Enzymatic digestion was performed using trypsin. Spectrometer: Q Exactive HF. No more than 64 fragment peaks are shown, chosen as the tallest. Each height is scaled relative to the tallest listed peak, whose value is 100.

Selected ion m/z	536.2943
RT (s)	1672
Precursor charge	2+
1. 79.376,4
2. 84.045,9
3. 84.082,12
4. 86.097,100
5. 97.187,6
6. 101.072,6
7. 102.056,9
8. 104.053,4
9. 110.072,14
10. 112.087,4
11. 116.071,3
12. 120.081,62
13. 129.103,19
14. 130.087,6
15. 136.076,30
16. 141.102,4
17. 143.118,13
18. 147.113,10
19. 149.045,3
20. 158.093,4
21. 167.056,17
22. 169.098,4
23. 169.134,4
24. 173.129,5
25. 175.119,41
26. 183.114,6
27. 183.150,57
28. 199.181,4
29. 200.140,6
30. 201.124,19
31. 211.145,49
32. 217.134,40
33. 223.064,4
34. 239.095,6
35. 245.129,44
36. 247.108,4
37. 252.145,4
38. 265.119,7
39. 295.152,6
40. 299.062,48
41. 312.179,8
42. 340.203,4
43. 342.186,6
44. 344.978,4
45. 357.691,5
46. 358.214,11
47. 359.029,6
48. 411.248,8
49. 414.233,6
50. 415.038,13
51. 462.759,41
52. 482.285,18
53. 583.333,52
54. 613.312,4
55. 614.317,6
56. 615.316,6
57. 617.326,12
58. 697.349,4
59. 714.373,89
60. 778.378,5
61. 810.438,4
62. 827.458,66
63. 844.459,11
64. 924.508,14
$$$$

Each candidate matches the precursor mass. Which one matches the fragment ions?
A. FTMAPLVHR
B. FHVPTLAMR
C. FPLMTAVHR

Selected: C, FPLMTAVHR. The matched b and y ions number 5 for A, 3 for B and 13 for C.

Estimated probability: 99%
Identified fragments:
  86.097 imm. L/I
  104.053 imm. M
  110.072 imm. H
  112.087 imm. R-17
  120.081 imm. F
  158.093 y1-17
  175.119 y1
  183.150 PL-28 internal
  211.145 PL internal
  217.134 a2
  245.129 b2
  295.152 y2-17
  312.179 y2
  340.203 b3-18
  342.186 PLM internal
  357.691 y6^2
  358.214 b3
  411.248 y3
  414.233 y7^2
  462.759 y8^2
  482.285 y4
  583.333 y5
  697.349 y6-17
  714.373 y6
  810.438 y7-17
  827.458 y7
  924.508 y8